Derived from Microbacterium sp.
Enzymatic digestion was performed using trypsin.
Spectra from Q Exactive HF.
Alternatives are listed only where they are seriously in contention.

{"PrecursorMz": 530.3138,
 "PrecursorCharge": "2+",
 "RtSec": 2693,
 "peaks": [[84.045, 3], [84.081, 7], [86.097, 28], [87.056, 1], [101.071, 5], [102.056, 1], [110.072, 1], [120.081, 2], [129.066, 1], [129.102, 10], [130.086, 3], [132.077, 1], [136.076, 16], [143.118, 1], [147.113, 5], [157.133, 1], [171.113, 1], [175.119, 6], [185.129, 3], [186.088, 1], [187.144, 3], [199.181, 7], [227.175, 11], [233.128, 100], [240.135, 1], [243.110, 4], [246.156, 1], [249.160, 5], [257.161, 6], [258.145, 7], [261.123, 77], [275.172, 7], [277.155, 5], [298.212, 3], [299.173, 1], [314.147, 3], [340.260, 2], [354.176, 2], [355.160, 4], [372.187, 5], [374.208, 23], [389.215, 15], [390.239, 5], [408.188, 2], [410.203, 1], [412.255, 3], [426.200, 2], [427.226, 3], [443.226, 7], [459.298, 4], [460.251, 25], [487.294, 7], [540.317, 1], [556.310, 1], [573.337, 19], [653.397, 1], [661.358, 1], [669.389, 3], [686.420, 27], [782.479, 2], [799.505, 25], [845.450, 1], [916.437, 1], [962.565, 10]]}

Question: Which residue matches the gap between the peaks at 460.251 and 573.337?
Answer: A difference of 113.086 is observed; it matches leucine or isoleucine (L/I), residue mass 113.084.

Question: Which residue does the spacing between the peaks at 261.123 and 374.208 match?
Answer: The two peaks differ by 113.085; this matches leucine or isoleucine (L/I), residue mass 113.084.

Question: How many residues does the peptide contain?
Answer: The peptide has 9 residues.

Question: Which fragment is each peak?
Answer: y1 175.119, y4 460.251, y5 573.337, y6 686.420, y7 799.505, b2 261.123, b3 374.208, b4 487.294, y4-NH3 443.226, y5-NH3 556.310, y6-NH3 669.389, y7-NH3 782.479, a2 233.128, a4 459.298, IL-CO internal 199.181, IL internal 227.175, ILL internal 340.260, imm L/I 86.097

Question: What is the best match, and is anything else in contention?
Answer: {"M(ox)ILLLTSPR": "confident"}

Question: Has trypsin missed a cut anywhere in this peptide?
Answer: The peptide contains none.

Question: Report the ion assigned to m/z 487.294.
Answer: The ion b4 accounts for m/z 487.294: the first 4 residues (MILL), charge 1+.